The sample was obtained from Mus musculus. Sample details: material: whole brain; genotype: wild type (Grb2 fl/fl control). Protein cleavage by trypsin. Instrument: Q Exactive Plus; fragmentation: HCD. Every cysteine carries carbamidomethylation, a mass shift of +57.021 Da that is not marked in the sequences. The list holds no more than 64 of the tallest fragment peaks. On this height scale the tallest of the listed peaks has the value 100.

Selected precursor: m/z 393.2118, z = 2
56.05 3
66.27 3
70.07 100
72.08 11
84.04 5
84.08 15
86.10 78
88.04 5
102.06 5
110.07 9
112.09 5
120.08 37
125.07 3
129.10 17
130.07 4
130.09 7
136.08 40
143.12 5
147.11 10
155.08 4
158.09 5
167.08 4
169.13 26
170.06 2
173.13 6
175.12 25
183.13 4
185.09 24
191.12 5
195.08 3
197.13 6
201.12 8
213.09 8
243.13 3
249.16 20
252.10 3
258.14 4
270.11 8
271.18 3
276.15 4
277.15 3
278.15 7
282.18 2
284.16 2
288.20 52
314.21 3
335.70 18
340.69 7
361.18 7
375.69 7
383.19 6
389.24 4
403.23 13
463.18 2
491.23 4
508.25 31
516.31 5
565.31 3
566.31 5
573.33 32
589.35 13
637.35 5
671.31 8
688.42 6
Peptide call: DPGLDLR
Estimated probability: 99%
Close rivals: n/a
PTMs: none
Chemical formula: C33H56N10O12
Monoisotopic mass: 784.4079 Da
Mass error: +1.4 ppm
Intensity explained: 51%
Bond coverage: 6 of 6
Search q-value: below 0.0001
Identified fragments:
56.05 3 ?
66.27 3 ?
70.07 100 immonium P
72.08 11 ?
84.04 5 ?
84.08 15 ?
86.10 78 immonium L/I
88.04 5 a1
102.06 5 ?
110.07 9 ?
112.09 5 immonium R-17
120.08 37 ?
125.07 3 ?
129.10 17 ?
130.07 4 ?
130.09 7 ?
136.08 40 ?
143.12 5 ?
147.11 10 ?
155.08 4 internal PG
158.09 5 y1-17
167.08 4 ?
169.13 26 ?
170.06 2 ?
173.13 6 ?
175.12 25 y1
183.13 4 ?
185.09 24 a2
191.12 5 ?
195.08 3 b2-18
197.13 6 ?
201.12 8 ?
213.09 8 b2
243.13 3 ?
249.16 20 ?
252.10 3 b3-18
258.14 4 ?
270.11 8 b3
271.18 3 y2-17
276.15 4 ?
277.15 3 ?
278.15 7 ?
282.18 2 ?
284.16 2 ?
288.20 52 y2
314.21 3 ?
335.70 18 y6(2+)
340.69 7 ?
361.18 7 ?
375.69 7 ?
383.19 6 b4
389.24 4 ?
403.23 13 y3
463.18 2 ?
491.23 4 ?
508.25 31 ?
516.31 5 y4
565.31 3 ?
566.31 5 ?
573.33 32 y5
589.35 13 ?
637.35 5 ?
671.31 8 ?
688.42 6 ?